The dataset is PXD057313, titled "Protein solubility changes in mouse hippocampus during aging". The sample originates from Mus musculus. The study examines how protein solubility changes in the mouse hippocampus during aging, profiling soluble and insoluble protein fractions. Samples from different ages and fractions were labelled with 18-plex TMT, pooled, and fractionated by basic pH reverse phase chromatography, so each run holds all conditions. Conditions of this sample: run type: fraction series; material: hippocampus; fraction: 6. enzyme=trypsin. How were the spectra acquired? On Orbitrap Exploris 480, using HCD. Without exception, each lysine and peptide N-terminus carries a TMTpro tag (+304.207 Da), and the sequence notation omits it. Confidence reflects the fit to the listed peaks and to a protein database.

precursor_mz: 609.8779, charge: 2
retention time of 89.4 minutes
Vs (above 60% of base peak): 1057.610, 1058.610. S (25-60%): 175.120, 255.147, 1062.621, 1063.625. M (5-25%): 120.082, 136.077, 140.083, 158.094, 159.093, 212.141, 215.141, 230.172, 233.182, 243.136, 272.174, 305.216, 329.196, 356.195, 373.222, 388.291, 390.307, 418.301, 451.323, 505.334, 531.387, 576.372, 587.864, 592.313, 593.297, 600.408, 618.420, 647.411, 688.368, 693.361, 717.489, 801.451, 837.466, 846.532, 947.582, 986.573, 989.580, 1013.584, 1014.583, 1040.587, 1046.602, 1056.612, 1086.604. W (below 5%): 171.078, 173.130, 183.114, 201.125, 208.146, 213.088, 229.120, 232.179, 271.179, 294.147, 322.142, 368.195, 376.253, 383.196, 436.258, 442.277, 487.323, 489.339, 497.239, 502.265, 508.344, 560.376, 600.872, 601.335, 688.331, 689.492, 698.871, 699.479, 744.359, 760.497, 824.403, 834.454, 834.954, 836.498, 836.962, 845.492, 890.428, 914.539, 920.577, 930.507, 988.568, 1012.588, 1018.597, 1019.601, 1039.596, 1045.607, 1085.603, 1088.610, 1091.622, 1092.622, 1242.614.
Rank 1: LLSVETPR, 99%
Error: +8.9 ppm
Matched intensity: 30%
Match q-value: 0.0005
From protein: Death-associated protein kinase 1 (Dapk1, Q80YE7)
Position in protein: 1048-1055
Taxon: Mus musculus
Matched peaks: y2-NH3 = 255.147, y1 = 175.120, y2 = 272.174, y3 = 373.222, b3 = 618.420, b1 = 418.301, b5 = 846.532, cleaved tag = 305.216, y7 = 801.451, y1-NH3 = 158.094, b2 = 531.387, b4 = 717.489, a1 = 390.307, y6 = 688.368, b3-H2O = 600.408, b6 = 947.582, y3-NH3 = 356.195, b4-H2O = 699.479, a4 = 689.492, y5 = 601.335, parent-H2O^2 = 600.872, y4 = 502.265
Likely also present: ALASIHSQLQGLER, 3+, precursor 609.69. Ions: b2 = 489.339, b3 = 560.376, b4 = 647.411, b5 = 760.497, y8 = 930.507